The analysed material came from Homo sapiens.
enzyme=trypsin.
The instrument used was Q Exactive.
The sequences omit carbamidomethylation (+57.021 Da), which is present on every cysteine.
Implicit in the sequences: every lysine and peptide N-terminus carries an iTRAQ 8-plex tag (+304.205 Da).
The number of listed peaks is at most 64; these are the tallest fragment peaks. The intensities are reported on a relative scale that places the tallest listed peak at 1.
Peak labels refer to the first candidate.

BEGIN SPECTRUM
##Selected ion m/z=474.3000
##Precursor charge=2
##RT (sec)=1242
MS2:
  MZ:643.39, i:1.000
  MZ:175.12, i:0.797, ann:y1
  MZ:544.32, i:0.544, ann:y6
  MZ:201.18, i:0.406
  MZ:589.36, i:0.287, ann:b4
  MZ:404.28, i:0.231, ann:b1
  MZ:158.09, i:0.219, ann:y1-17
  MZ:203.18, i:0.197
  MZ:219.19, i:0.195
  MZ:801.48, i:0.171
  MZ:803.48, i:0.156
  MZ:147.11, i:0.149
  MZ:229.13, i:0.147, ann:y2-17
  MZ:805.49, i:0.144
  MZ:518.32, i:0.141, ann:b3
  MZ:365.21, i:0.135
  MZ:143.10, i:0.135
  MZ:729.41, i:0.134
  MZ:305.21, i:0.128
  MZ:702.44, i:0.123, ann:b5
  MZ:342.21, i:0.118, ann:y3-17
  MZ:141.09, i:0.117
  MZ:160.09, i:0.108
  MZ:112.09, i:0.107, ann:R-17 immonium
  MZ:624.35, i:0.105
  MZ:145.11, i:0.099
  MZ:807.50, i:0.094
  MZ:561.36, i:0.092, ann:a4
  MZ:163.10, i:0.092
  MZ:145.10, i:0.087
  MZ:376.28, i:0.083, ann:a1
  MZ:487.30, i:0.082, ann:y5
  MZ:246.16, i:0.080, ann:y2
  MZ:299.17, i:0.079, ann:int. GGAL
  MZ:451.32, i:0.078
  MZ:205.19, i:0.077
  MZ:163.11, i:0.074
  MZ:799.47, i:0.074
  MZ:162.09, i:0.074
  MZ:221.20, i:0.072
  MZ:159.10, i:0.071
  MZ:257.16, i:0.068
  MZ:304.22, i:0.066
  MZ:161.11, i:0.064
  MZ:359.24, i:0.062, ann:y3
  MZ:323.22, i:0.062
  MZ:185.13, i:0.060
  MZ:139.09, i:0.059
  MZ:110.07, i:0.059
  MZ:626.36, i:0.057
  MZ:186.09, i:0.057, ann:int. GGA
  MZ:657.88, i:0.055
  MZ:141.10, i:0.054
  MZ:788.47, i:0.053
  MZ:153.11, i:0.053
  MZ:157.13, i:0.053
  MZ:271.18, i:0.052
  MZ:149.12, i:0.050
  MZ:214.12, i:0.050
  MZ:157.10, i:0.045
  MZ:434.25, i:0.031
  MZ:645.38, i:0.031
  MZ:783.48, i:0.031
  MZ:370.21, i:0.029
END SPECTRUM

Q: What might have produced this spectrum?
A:
1. VGGALAR | secure

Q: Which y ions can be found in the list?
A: y1, y2, y3, y5 and y6.

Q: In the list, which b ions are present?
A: b1, b3, b4 and b5.

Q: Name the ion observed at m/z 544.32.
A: The annotation at m/z 544.32 is y6, which stands for the last 6 residues (GGALAR), charge 1+.